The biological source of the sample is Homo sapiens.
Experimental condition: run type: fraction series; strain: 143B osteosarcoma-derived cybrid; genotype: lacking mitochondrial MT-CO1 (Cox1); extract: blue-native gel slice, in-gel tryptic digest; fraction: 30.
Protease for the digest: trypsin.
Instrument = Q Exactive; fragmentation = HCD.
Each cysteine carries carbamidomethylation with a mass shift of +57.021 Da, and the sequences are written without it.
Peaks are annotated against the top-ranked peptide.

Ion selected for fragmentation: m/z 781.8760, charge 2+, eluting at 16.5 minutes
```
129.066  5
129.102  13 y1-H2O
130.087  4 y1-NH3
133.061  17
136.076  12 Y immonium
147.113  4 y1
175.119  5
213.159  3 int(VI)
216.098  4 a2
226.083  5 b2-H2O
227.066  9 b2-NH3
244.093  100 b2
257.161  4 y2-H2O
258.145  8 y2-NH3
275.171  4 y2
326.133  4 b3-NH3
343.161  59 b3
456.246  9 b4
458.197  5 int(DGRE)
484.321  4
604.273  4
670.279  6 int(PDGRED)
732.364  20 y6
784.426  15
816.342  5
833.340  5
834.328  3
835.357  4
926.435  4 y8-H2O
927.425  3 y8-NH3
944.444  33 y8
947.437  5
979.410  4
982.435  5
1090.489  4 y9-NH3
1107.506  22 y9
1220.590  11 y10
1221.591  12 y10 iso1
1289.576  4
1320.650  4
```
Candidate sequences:
1. DQVIYPDGREDQK - high
Chemical formula: C66H103N19O25 | Calculated monoisotopic mass: 1561.7372 Da | Error: +0.1 ppm | Explained intensity: 81% | Cleavages seen: 7 of 12 | Protein match: ATP-binding cassette sub-family D member 3 (ABCD3, P28288) | Precursor neutral mass: 1561.737 Da | Order taken from the database: D1-Q2, P6-D7, G8-D11